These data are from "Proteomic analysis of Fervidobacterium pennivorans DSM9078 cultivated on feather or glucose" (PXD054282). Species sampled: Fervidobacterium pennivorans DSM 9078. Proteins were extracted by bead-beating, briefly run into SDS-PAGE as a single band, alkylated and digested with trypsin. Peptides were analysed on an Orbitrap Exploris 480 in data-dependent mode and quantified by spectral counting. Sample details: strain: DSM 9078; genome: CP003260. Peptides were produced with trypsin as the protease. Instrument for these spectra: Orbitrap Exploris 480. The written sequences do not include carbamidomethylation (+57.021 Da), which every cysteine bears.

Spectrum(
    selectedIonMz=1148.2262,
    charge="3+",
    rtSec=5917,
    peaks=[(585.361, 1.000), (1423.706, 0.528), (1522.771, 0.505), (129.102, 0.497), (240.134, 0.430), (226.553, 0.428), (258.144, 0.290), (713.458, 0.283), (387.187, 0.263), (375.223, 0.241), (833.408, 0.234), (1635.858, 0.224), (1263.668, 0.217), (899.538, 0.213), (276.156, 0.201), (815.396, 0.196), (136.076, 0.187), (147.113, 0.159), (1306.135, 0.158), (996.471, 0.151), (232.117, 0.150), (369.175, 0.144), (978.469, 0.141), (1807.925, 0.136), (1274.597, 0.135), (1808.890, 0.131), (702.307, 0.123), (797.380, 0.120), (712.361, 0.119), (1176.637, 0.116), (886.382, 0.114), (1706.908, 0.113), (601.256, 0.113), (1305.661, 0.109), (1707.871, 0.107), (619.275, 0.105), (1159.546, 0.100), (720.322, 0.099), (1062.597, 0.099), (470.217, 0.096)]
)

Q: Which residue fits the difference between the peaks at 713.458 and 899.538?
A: The gap is 186.080, which matches tryptophan (W), residue mass 186.079.

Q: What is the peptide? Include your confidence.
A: EKETMTIYYDTLM[Oxidation]TAIVCSNYWKPIVEK, probability 0.99

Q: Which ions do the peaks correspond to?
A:
  129.102 y1-H2O
  136.076 immonium Y
  147.113 y1
  240.134 b2-H2O
  258.144 b2
  276.156 y2
  369.175 b3-H2O
  375.223 y3
  387.187 b3
  585.361 y5
  619.275 b5
  702.307 b6-H2O
  712.361 y11^2
  713.458 y6
  720.322 b6
  815.396 b7-H2O
  833.408 b7
  899.538 y7
  978.469 b8-H2O
  996.471 b8
  1062.597 y8
  1159.546 b9
  1176.637 y9
  1263.668 y10
  1423.706 y11
  1522.771 y12
  1635.858 y13
  1706.908 y14
  1807.925 y15